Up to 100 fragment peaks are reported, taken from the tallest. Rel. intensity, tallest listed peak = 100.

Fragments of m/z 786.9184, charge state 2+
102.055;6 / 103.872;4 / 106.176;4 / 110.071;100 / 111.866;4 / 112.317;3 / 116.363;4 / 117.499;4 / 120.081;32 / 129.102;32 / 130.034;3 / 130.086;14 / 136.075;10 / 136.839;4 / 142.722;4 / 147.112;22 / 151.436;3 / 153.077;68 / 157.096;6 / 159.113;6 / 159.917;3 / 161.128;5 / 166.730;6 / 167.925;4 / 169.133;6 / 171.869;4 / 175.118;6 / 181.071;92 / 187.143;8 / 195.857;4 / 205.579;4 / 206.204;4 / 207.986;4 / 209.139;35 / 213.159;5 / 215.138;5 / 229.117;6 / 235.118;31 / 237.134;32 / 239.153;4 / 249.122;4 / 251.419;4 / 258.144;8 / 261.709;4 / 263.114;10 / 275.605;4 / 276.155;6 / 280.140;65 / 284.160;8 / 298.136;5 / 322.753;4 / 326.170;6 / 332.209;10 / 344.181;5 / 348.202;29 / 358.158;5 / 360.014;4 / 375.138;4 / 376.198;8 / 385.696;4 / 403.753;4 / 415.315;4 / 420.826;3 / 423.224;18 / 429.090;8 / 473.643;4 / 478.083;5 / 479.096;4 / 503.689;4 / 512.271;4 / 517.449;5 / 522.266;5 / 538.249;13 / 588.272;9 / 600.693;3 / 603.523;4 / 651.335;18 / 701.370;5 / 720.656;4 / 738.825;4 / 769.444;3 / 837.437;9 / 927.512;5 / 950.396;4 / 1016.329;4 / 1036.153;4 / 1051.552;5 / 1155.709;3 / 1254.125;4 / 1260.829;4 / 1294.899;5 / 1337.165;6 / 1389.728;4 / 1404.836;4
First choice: (carb)-HVLETLSVLDFEK
P(correct): 99%
Next best: n/a
Molecular formula: C71H113N17O23; Matched intensity: 55%; From protein: RIPOR family member 3 (RIPOR3, Q96MK2); Protein positions: 658-670; Species: Homo sapiens; Observed mass: 1571.822 Da
Annotation:
ion	m/z
y1	147.112
y2	276.155
y3	423.224
y4	538.249
y5	651.335
y7	837.437
b1	181.071
b2	280.140
b4	522.266
y1-H2O	129.102
y1-NH3	130.086
y2-H2O	258.144
a1	153.077
internal TL-CO	187.143
internal VL	213.159
internal TL	215.138
internal LD	229.117
internal LET-H2O	326.170
internal LET	344.181
imm(E)	102.055
imm(H)	110.071
imm(F)	120.081

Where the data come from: Taxon: Homo sapiens. Experimental condition: clinical group: histologically normal; time: adult; material: platelets; extract: basic reversed-phase peptide fractionation; method: basic reversed-phase fractionation, LTQ Orbitrap Velos; fraction: 16. The proteins were cleaved with trypsin. MS2 fragmentation method: HCD.